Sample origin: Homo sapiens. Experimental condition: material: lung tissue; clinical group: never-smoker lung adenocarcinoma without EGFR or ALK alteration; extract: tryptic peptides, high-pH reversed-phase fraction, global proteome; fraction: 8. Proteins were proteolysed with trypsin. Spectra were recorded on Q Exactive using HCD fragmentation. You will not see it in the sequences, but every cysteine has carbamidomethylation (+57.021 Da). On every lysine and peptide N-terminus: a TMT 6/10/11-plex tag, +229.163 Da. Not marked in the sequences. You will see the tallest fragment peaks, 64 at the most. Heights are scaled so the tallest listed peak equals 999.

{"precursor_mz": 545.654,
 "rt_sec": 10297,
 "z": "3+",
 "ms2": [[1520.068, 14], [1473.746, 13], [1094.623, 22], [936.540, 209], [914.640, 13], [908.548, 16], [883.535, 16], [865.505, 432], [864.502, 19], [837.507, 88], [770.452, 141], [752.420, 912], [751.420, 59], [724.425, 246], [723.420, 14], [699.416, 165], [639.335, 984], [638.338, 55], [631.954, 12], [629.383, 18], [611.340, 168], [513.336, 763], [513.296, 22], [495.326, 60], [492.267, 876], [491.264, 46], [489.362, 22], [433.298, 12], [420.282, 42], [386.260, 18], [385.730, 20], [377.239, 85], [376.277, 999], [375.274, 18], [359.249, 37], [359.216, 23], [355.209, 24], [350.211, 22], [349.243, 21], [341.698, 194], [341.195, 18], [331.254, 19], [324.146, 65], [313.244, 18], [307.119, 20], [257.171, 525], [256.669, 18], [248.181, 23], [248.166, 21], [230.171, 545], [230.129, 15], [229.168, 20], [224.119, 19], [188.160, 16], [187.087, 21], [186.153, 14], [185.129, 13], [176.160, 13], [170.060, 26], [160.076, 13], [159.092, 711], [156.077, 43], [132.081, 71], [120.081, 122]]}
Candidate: FDFLLAWHK (almost certain)
PTMs: only the fixed ones | Molecular formula: C76[13C]8H121N15[15N]2O16 | Theoretical neutral mass: 1633.9386 Da | Matched intensity: 91% | Bonds covered: 8 of 8 | Measured neutral mass: 1633.940 Da
Annotated peaks: 376.277 is y1; 639.335 is b3; 752.420 is b4; 492.267 is b2; 513.336 is y2; 159.092 is immonium W; 230.171 is whole tag; 257.171 is y2^2; 865.505 is b5; 724.425 is a4; 936.540 is b6; 341.698 is y3-NH3^2; 611.340 is a3; 699.416 is y3; 770.452 is y4; 120.081 is immonium F; 837.507 is a5; 377.239 is b1; 324.146 is internal WH; 495.326 is y2-H2O; 359.249 is y1-NH3; 350.211 is y3^2; 349.243 is a1; 385.730 is y4^2; 883.535 is y5; 908.548 is a6; 185.129 is internal LA